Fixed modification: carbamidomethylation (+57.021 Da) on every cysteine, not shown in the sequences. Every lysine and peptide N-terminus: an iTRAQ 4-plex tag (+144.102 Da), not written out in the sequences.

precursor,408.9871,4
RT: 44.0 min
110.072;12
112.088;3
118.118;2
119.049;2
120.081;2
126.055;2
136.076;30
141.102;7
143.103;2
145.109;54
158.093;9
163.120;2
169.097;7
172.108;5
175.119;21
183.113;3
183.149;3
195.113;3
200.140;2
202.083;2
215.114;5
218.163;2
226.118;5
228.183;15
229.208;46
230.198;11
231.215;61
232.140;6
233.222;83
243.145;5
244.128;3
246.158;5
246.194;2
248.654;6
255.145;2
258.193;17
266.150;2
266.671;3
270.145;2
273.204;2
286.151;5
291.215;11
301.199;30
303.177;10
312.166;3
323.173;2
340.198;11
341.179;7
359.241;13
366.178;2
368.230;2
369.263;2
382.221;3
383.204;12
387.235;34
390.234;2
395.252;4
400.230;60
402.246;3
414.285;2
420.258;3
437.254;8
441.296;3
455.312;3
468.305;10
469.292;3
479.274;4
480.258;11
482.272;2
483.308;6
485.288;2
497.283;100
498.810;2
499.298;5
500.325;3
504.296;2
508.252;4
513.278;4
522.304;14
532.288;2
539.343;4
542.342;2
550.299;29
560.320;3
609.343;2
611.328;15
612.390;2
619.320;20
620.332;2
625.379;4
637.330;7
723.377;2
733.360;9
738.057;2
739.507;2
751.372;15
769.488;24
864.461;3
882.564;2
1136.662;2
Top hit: IEYSNLKPPAGR (99%)
PTMs: only the fixed ones
Chemical formula: C68[13C]6H121N19[15N]2O20
Calculated mass: 1631.9239 Da
Error: -2.8 ppm
Explained intensity: 53%
Backbone bonds with an ion: 11 of 11
Stretches of unproven order: none
Peaks accounted for: 497.28 [y5] | 400.23 [y4] | 145.11 [whole tag] | 387.24 [b2] | 136.08 [imm(Y)] | 550.30 [b3] | 175.12 [y1] | 619.32 [b4-H2O] | 258.19 [b1] | 751.37 [b5] | 522.30 [a3] | 359.24 [a2] | 383.20 [y4-NH3] | 480.26 [y5-NH3] | 230.20 [a1] | 303.18 [y3] | 158.09 [y1-NH3] | 733.36 [b5-H2O] | 141.10 [internal PA-CO] | 637.33 [b4] | 169.10 [internal PA] | 232.14 [y2] | 215.11 [y2-NH3] | 286.15 [y3-NH3] | 226.12 [internal PAG] | 560.32 [b7-NH3^2+] | 112.09 [imm(R-NH3)] | 195.11 [internal PP] | 864.46 [b6] | 382.22 [y4-H2O] | 266.15 [internal PPA] | 323.17 [internal PPAG] | 498.81 [y8^2+] | 202.08 [internal SN] | 1136.66 [b7] | 723.38 [a5] | 882.56 [y7] | 532.29 [b3-H2O]

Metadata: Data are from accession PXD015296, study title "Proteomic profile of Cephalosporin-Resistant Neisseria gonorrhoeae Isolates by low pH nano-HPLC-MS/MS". The biological material was derived from Neisseria gonorrhoeae. Protein digestion was performed with trypsin. Spectra from Q Exactive.